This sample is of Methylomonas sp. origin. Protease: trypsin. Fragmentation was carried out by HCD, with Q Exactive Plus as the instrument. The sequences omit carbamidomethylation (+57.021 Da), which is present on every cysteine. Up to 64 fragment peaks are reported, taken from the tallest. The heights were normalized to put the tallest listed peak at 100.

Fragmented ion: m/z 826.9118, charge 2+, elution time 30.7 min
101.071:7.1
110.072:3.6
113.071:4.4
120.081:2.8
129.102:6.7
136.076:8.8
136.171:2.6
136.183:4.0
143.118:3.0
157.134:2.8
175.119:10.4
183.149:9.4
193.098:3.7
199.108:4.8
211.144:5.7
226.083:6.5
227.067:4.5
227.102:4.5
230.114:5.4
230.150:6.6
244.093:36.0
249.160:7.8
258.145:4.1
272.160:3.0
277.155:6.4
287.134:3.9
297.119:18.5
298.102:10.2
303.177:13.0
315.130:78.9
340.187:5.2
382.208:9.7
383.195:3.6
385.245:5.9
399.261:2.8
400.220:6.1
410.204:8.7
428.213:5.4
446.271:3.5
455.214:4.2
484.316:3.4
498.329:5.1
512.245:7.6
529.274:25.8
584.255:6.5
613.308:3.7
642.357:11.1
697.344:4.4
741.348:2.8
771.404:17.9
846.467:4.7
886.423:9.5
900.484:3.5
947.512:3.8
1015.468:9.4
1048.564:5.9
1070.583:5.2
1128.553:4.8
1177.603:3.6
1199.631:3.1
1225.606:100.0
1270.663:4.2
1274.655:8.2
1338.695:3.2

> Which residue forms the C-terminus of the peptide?
Arginine [R].

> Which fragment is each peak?
175.119 (y1) | 303.177 (y2) | 529.274 (y4) | 642.357 (y5) | 771.404 (y6) | 886.423 (y7) | 1015.468 (y8) | 1128.553 (y9) | 1225.606 (y10) | 613.308 (y10(2+)) | 1338.695 (y11) | 244.093 (b2) | 315.130 (b3) | 428.213 (b4) | 512.245 (y4-NH3) | 226.083 (b2-H2O) | 227.067 (b2-NH3) | 297.119 (b3-H2O) | 298.102 (b3-NH3) | 410.204 (b4-H2O) | 101.071 (a1) | 287.134 (a3) | 400.220 (a4) | 183.149 (IP-CO internal) | 199.108 (PE-CO internal) | 211.144 (IP internal) | 227.102 (PE internal) | 340.187 (PLE internal) | 455.214 (PLED internal) | 584.255 (PLEDE internal) | 697.344 (PLEDEI internal)

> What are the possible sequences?
* QDAIPLEDEIPEQR: 99%
Apparently also in the isolation window: IYTPETTSALEGITR/2 at m/z 826.43, with 277.155 (b2) | 446.271 (y4) | 846.467 (y8) | 947.512 (y9) | 1048.564 (y10) | 1177.603 (y11) | 1274.655 (y12)